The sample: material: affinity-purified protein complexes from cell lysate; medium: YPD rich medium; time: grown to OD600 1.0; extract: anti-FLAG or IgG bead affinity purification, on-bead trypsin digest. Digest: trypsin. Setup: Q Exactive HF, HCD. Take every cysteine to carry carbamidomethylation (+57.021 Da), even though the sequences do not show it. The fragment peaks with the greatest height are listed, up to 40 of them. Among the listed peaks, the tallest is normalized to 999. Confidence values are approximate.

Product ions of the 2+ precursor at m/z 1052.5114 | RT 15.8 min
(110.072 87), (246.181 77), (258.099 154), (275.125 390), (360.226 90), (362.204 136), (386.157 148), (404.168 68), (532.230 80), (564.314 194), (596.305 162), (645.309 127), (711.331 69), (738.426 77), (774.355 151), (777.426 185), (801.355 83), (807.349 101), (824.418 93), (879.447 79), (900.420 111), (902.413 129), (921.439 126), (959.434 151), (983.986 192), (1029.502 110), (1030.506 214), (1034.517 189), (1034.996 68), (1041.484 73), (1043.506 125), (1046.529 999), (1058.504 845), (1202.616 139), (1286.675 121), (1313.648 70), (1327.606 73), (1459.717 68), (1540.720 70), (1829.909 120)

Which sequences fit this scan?
HHEQLEQGVPGDNVGFNVK - 99%

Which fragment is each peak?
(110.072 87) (imm(H)), (246.181 77) (y2), (258.099 154) (?), (275.125 390) (b2), (360.226 90) (y3), (362.204 136) (?), (386.157 148) (b3-H2O), (404.168 68) (b3), (532.230 80) (b4), (564.314 194) (y5), (596.305 162) (?), (645.309 127) (b5), (711.331 69) (?), (738.426 77) (?), (774.355 151) (b6), (777.426 185) (y7), (801.355 83) (?), (807.349 101) (?), (824.418 93) (?), (879.447 79) (?), (900.420 111) (?), (902.413 129) (b7), (921.439 126) (?), (959.434 151) (b8), (983.986 192) (y18^2), (1029.502 110) (y10-NH3), (1030.506 214) (a9), (1034.517 189) (?), (1034.996 68) (?), (1041.484 73) (b9-NH3), (1043.506 125) (p-H2O^2), (1046.529 999) (y10), (1058.504 845) (b9), (1202.616 139) (y12), (1286.675 121) (?), (1313.648 70) (y13-NH3), (1327.606 73) (b12), (1459.717 68) (y14), (1540.720 70) (b14), (1829.909 120) (y17)

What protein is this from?
Elongation factor 1-alpha (TEF1, P02994), residues 293 to 311.

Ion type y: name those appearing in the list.
y2, y3, y5, y7, y10, y12, y14, y17 and y18.